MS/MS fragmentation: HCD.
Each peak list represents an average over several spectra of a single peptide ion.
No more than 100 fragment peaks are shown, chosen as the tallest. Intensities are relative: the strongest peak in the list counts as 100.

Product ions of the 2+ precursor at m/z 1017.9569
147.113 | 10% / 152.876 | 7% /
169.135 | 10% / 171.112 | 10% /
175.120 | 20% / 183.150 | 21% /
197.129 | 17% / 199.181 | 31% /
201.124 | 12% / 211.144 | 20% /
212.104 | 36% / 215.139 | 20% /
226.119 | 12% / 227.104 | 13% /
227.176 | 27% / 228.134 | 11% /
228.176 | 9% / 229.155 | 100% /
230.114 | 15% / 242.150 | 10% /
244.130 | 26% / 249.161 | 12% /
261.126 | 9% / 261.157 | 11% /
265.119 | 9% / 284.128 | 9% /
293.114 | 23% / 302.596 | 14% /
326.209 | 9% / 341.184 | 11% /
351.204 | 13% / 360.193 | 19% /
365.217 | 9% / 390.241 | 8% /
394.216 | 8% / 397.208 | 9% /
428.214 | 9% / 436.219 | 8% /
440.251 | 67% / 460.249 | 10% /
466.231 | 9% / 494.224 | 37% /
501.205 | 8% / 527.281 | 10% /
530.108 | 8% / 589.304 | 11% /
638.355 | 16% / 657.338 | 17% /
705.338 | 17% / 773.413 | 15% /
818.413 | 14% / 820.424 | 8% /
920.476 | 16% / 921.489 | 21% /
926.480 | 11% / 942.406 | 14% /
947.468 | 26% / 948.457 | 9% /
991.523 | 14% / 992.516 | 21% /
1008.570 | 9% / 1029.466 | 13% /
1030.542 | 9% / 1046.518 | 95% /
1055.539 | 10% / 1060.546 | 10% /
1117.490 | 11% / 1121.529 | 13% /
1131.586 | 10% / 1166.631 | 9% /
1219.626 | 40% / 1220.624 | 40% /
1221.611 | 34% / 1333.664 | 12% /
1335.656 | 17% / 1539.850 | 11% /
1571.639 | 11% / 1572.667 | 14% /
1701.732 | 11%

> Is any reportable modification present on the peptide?
Yes, record phosphorylation on C5.

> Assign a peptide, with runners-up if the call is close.
LLYEC[+79.9663]NPMAFLAEQAGGK - 0.99

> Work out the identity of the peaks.
  147.113 y1
  199.181 a2
  227.176 b2
  228.176 b2+i
  244.130 y3-17
  261.157 y3
  390.241 b3
  460.249 y5
  589.304 y6
  773.413 y8
  920.476 y9
  991.523 y10
  1219.626 y12
  1220.624 y12+i
  1221.611 y12+2i
  1333.664 y13

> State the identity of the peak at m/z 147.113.
At m/z 147.113 the ion is y1, which denotes the last residue (K), charge 1+.

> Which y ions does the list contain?
y1, y3, y5, y6, y8, y9, y10, y12 and y13.

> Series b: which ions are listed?
b2 and b3.